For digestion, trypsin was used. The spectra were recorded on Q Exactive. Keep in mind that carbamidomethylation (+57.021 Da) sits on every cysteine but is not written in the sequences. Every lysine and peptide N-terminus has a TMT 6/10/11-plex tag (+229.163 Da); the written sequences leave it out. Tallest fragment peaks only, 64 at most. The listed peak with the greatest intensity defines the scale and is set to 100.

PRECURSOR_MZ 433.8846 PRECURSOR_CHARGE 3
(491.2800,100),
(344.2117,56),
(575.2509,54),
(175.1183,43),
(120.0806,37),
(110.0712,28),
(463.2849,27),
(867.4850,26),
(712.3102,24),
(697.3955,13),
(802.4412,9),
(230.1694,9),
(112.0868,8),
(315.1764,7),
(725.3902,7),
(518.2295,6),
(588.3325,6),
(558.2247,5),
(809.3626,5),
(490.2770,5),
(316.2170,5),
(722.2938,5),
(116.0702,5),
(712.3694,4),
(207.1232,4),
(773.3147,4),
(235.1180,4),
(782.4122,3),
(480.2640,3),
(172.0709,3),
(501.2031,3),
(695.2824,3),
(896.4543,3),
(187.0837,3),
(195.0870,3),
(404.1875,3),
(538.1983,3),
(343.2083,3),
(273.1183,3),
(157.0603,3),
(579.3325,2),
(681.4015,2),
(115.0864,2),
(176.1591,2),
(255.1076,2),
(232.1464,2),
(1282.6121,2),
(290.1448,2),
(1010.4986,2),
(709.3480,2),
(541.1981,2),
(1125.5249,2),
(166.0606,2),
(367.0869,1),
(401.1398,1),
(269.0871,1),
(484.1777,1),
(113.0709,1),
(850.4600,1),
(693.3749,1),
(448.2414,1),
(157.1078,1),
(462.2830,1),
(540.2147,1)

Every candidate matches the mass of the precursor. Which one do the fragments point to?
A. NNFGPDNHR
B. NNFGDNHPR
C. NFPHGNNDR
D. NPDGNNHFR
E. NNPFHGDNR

It is C, NFPHGNNDR. Ion matches (b and y): 3 for A, 3 for B, 15 for C, 3 for D and 5 for E.

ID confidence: high, 99%
Interpreted peaks:
110.0712	imm(H)
112.0868	imm(R-NH3)
120.0806	imm(F)
157.1078	y1-H2O
172.0709	internal GN
175.1183	y1
195.0870	internal HG
207.1232	internal PH-CO
230.1694	tag ion
235.1180	internal PH
273.1183	y2-NH3
290.1448	y2
316.2170	a1
344.2117	b1
401.1398	internal GNND
404.1875	y3
463.2849	a2
491.2800	b2
501.2031	y4-NH3
518.2295	y4
558.2247	y5-NH3
575.2509	y5
588.3325	b3
695.2824	y6-NH3
697.3955	a4
712.3102	y6
725.3902	b4
782.4122	b5
809.3626	y7
896.4543	b6
1010.4986	b7
1125.5249	b8